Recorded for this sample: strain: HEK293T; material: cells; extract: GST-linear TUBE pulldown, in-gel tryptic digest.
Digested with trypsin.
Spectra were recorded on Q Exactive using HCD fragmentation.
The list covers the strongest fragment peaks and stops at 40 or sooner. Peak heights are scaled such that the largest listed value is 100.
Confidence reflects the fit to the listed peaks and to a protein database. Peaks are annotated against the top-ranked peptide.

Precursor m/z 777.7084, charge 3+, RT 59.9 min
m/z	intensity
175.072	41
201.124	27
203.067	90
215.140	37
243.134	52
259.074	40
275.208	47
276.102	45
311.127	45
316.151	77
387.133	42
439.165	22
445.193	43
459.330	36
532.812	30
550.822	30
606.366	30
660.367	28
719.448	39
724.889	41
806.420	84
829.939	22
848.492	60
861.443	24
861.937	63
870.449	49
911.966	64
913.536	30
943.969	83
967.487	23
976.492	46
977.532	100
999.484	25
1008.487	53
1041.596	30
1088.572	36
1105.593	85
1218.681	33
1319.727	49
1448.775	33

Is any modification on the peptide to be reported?
Yes. Modification list: oxidation on M5 and oxidation on M15.

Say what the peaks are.
a(2) 175.072, b(2) 203.067, int. TL 215.140, int. LE 243.134, y(2) 275.208, int. M(ox)Q 276.102, b(3) 316.151, int. M(ox)QY 439.165, b(4) 445.193, y(4) 459.330, y(5) 606.366, y(11)^2+ 660.367, y(6) 719.448, y(12)^2+ 724.889, y(13)^2+ 806.420, y(7) 848.492, y(14)-H2O^2+ 861.443, y(14)-NH3^2+ 861.937, y(14)^2+ 870.449, y(15)-CH4SO^2+ 911.966, y(8)-CH4SO 913.536, y(15)^2+ 943.969, y(16)-CH4SO^2+ 976.492, y(8) 977.532, y(16)-H2O^2+ 999.484, y(16)^2+ 1008.487, y(9)-CH4SO 1041.596, y(9)-NH3 1088.572, y(9) 1105.593, y(10) 1218.681, y(11) 1319.727, y(12) 1448.775

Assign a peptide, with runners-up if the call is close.
SDLEM(ox)QYETLQEELM(ox)ALKK
Certainty: 0.99

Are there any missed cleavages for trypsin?
1 missed, following K18.